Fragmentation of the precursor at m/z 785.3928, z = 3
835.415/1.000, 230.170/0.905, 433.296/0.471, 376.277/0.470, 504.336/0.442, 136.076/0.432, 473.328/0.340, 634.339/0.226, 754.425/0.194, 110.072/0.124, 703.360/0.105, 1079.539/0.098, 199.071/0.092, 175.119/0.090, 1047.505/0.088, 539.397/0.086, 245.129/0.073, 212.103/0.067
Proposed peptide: [+229.1629]-EFQSNPFYATGESYAGK[+229.1629] (fairly confident)
Theoretical neutral mass: 2353.1632 Da
Error: -2.8 ppm
Matched intensity: 85%
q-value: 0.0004
Protein: Probable serine carboxypeptidase CPVL (cpvl, Q7ZU43)
Protein positions: 196-212
Protein's organism: Danio rerio
Neutral mass: 2353.157 Da
Order not shown by the fragments: E1-Q3, S4-N5, P6-F7, Y8-E12, S13-Y14
Marked peaks: immonium Y at 136.076; int. NP at 212.103; cleaved tag at 230.170; int. PF at 245.129; y1 at 376.277; y2 at 433.296; y3 at 504.336; b3 at 634.339; b4-H2O at 703.360; y5 at 754.425; b5 at 835.415; b7 at 1079.539

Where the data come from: The sample was prepared from Danio rerio. Sample details: material: testis; time: 21 days exposure. Proteins were subjected to digestion with trypsin. For these measurements the instrument was Q Exactive.